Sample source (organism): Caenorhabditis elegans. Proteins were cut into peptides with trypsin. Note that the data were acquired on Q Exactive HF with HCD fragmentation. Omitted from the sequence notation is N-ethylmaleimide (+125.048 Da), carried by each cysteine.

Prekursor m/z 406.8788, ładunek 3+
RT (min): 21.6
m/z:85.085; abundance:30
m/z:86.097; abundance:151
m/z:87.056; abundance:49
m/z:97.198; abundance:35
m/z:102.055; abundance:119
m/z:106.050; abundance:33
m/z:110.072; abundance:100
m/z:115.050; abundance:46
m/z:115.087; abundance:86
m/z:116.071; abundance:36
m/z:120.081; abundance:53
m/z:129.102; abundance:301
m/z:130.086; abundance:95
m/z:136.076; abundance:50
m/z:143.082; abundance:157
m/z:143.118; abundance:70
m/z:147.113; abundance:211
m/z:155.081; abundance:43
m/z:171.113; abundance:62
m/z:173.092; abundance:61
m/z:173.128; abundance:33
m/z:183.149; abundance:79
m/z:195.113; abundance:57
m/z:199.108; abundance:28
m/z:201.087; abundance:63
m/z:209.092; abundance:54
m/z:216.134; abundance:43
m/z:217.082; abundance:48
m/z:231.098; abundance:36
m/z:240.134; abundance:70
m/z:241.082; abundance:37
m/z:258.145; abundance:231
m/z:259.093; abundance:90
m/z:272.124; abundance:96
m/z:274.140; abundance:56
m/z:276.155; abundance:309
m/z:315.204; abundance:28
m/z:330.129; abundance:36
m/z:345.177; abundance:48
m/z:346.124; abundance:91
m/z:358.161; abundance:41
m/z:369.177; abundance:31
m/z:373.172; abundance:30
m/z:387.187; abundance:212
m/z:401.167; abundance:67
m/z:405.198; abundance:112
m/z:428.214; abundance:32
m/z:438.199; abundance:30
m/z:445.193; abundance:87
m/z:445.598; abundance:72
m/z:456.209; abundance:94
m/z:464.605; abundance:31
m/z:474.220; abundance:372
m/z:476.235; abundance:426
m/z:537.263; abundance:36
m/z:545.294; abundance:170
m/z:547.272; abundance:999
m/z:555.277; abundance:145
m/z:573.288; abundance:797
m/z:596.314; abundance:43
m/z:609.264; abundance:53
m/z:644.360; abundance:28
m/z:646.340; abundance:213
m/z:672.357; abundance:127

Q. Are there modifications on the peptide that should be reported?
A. No, none.

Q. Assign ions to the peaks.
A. y1 +K 147.113, y2 +E 276.155, y3 +E 405.198, y4 +A 476.235, y5 +A 547.272, y5(2+) 274.140, y6 +V 646.340, b2 +KS 216.134, b3 +E 345.177, b3(2+) 173.092, b4 +E 474.220, b5 +V 573.288, b6 +V 672.357, y1-H2O 129.102, y1-NH3 130.086, y2-H2O 258.145, y3-H2O 387.187, b2-NH3 199.108, b4-H2O 456.209, b5-H2O 555.277, a5 545.294, a6 644.360, int. AA-CO 115.087, int. AA 143.082, int. VA-CO 143.118, int. VA 171.113, int. AE 201.087, int. SE 217.082, int. EE-CO 231.098, int. EE-H2O 241.082, int. EE 259.093, int. AAE 272.124, int. AEE 330.129, int. SEE 346.124, int. EEV 358.161, int. AAEE 401.167, int. SEEV 445.193, immonium E 102.055

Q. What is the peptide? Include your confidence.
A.
#1 KSEEVVAAEEK, probability 99%

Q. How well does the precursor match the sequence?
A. +0.5 ppm, based on a calculated m/z of 406.8786.

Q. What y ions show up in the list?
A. y1, y2, y3, y4, y5 and y6.